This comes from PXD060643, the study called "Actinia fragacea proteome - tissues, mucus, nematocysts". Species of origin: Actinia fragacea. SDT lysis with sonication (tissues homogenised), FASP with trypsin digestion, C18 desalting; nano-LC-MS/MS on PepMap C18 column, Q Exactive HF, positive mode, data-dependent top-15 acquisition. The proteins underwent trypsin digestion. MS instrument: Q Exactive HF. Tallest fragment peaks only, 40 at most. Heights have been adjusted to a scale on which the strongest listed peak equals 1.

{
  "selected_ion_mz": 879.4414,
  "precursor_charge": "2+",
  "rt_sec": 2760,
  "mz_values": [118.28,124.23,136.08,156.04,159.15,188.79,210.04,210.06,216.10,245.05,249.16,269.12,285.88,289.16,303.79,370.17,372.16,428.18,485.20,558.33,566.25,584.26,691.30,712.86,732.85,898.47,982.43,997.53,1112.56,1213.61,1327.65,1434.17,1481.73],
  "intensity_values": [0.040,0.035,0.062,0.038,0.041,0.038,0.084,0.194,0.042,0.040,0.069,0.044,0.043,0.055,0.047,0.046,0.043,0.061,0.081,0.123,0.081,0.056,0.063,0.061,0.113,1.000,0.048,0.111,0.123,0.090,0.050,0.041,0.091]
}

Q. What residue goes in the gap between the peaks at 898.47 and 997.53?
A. The spacing of 99.06 matches valine (V), whose residue mass is 99.07.

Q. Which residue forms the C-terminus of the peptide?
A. Residue: arginine (R).

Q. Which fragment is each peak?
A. y3 +GGR = 289.16; y6 +IGV = 558.33; y10 = 898.47; y11 +V = 997.53; y12 +D = 1112.56; y13 +T = 1213.61; y14 +N = 1327.65; y15^2 +P = 712.86; y16 +G = 1481.73; y16-NH3^2 = 732.85; a2 = 249.16; internal NT = 216.10; internal GPN = 269.12; internal GPNT = 370.17; internal PNTD = 428.18; imm Y = 136.08

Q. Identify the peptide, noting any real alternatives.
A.
1) YIGPNTDVPAGDIGVGGR (prob. 99%)